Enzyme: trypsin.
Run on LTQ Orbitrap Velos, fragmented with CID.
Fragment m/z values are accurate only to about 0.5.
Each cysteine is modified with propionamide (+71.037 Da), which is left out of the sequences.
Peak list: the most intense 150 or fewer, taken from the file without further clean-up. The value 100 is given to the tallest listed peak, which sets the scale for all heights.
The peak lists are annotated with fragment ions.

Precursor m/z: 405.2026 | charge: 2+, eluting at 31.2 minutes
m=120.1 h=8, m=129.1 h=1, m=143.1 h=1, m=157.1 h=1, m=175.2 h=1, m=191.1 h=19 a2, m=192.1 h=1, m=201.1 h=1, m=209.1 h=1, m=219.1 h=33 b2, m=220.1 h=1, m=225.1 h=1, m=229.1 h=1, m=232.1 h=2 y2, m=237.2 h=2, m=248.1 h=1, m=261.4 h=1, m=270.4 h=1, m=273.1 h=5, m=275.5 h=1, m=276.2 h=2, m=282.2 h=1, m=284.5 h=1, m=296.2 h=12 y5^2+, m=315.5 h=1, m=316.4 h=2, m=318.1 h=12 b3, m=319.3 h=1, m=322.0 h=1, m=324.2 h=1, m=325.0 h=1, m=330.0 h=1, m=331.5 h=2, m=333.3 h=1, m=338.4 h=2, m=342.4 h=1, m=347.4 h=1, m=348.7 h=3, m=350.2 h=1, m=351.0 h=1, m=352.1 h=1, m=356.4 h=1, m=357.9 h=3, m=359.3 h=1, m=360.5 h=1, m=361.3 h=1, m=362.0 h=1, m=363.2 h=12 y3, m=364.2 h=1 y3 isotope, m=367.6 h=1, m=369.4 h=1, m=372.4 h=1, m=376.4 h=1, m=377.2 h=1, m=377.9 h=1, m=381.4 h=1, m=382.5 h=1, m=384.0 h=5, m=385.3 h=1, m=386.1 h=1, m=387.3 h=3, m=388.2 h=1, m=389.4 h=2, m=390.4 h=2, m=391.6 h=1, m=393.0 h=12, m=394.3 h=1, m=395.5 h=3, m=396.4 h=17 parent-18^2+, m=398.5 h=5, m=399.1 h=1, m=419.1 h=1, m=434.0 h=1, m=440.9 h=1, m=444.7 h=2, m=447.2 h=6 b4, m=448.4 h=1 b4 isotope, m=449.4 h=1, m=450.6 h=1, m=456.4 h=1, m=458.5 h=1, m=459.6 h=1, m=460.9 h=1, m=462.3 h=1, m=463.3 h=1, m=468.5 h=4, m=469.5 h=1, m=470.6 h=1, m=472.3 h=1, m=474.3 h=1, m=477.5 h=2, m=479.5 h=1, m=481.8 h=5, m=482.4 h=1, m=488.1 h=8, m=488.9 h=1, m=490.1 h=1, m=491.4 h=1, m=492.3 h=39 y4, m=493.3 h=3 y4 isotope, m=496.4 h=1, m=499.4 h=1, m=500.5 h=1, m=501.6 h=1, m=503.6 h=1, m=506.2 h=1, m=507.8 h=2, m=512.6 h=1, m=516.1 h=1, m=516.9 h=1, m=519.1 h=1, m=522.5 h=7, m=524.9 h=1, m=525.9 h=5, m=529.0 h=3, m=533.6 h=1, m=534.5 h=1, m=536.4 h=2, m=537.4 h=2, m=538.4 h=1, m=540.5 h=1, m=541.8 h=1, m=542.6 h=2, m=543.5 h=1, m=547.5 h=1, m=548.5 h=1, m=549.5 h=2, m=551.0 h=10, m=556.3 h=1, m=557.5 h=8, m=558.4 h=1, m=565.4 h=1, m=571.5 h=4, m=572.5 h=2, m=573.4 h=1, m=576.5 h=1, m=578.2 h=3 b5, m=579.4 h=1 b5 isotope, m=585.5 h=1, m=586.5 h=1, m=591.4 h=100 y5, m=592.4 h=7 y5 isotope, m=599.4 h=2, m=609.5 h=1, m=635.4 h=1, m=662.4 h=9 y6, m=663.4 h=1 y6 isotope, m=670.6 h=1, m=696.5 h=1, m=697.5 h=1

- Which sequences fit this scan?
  {"FAVEMGR": 0.99}

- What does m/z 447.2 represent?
  m/z 447.2: b4, the first 4 residues (FAVE), charge 1+.